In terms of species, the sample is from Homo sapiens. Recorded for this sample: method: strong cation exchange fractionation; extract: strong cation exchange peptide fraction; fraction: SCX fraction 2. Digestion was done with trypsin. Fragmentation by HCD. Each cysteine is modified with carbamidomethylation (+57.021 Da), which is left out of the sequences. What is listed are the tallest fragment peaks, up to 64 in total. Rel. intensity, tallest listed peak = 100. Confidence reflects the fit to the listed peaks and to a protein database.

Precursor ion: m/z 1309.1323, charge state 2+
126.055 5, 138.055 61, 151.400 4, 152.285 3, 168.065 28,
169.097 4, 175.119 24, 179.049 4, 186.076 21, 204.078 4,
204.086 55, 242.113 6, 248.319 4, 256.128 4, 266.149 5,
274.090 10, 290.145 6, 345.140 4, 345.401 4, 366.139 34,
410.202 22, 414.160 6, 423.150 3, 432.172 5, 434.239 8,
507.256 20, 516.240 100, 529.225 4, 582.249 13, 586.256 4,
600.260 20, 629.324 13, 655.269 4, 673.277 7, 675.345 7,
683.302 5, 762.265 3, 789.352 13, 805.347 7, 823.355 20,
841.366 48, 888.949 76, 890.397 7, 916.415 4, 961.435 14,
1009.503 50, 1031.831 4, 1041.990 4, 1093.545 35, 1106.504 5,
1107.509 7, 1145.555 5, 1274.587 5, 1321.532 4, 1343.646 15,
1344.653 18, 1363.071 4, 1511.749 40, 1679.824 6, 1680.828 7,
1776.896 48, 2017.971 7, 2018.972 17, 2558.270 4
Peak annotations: 175.119 (y1) | 290.145 (y2) | 516.240 (y4) | 629.324 (y5) | 789.352 (y6) | 890.397 (y7) | 961.435 (y8) | 1145.555 (y10) | 1343.646 (y12) | 1511.749 (y14) | 1679.824 (y16) | 1776.896 (y17) | 888.949 (y17^2) | 2017.971 (y20) | 1009.503 (y20^2) | 1093.545 (y22^2) | 345.140 (b4) | 432.172 (b5) | 529.225 (b6) | 600.260 (b7) | 841.366 (b10) | 1106.504 (b13) | 1274.587 (b15) | 414.160 (b5-H2O) | 582.249 (b7-H2O) | 823.355 (b10-H2O) | 169.097 (PA internal) | 242.113 (PGS internal) | 256.128 (ASP internal) | 266.149 (PAP internal) | 410.202 (PAPGS internal) | 434.239 (PPAPA internal) | 507.256 (PAPGSP internal) | 1344.653 (y12 iso1) | 1680.828 (y16 iso1)
Candidate peptides:
* SADASPAPGSPPAPAPTALATCIPEDR (prob. 99%)
Modified residues: only the fixed ones
Chemical formula: C111H177N31O40S
Calculated mass: 2616.2490 Da
Share of listed intensity explained: 68%
Bond coverage: 16 of 26
Protein match: Undifferentiated embryonic cell transcription factor 1 (UTF1, Q5T230)
Protein positions: 211-237
Organism: Homo sapiens
Measured neutral mass: 2616.250 Da